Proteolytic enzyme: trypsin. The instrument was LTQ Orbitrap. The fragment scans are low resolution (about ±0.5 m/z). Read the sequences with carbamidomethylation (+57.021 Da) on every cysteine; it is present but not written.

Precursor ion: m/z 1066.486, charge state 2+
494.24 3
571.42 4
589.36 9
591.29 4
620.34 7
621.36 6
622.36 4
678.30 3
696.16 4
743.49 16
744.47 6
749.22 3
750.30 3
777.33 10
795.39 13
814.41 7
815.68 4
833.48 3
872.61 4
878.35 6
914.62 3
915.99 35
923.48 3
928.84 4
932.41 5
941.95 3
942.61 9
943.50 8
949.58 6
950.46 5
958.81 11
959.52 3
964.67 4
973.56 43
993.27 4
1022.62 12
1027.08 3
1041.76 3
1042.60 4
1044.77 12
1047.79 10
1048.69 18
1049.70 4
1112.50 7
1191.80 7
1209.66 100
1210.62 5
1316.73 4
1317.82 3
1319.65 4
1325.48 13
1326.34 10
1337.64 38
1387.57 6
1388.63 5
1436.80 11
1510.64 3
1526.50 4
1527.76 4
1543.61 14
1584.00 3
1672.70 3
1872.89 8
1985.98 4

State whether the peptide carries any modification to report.
No, there is none to report.

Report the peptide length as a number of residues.
18 amino acid residues.

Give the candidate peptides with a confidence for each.
  ADDSCFVKPYMNDETVIK (confidence 0.99)

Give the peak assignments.
- y5, 589.36
- y8, 949.58
- y9, 1112.50
- y10, 1209.66
- y11, 1337.64
- y12, 1436.80
- y13, 1584.00
- y14^2, 872.61
- y15^2, 915.99
- y16^2, 973.56
- b6, 696.16
- b7, 795.39
- b8, 923.48
- b13, 1543.61
- b14, 1672.70
- b16, 1872.89
- b17, 1985.98
- y5-H2O, 571.42
- y8-NH3, 932.41
- y11-H2O, 1319.65
- b6-H2O, 678.30
- b7-H2O, 777.33
- b13-NH3, 1526.50
- y10 iso1, 1210.62

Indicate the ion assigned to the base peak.
The identity of the m/z 1209.66 peak is y10: the last 10 residues (PYMNDETVIK), charge 1+.

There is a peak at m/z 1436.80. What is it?
m/z 1436.80 = y12; the last 12 residues (VKPYMNDETVIK), charge 1+.

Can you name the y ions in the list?
y5, y8, y9, y10, y11, y12, y13, y14, y15 and y16.

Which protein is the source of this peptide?
[NU+] prion formation protein 1 (NEW1, Q08972), residues 492 to 509.